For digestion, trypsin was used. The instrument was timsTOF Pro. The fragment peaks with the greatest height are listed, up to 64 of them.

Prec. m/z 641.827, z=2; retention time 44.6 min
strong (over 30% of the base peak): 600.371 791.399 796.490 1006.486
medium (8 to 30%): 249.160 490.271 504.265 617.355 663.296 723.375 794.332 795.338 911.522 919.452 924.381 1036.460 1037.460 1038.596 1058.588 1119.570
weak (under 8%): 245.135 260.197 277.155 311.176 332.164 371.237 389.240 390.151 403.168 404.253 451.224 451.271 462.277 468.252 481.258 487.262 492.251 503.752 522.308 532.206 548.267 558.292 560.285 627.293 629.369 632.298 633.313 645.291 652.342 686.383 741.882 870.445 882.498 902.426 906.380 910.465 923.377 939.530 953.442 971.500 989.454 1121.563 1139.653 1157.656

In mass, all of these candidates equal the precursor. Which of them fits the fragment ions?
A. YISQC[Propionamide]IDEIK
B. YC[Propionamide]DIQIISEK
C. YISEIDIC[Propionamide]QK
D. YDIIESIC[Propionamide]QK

A
Number of matched b and y ions: 12 for A, 2 for B, 6 for C and 2 for D.

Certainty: secure, 99%
What each peak is: a2 249.160, y2 260.197, b2 277.155, y3 389.240, internal-C[Propionamide]ID 403.168, y7-18(2+) 451.224, b4 492.251, y8(2+) 503.752, y4 504.265, internal-C[Propionamide]IDE 532.206, y9(2+) 560.285, y5 617.355, precursor-17(2+) 633.313, y6 791.399, y7-17 902.426, y7 919.452, y8-17 989.454, y8 1006.486, y9 1119.570
Apparently also in the isolation window: LMIEMDGTENK (2+, m/z 640.80): b4 487.262, y5 548.267, y6 663.296, y7 794.332, y8 923.377, y9 1036.460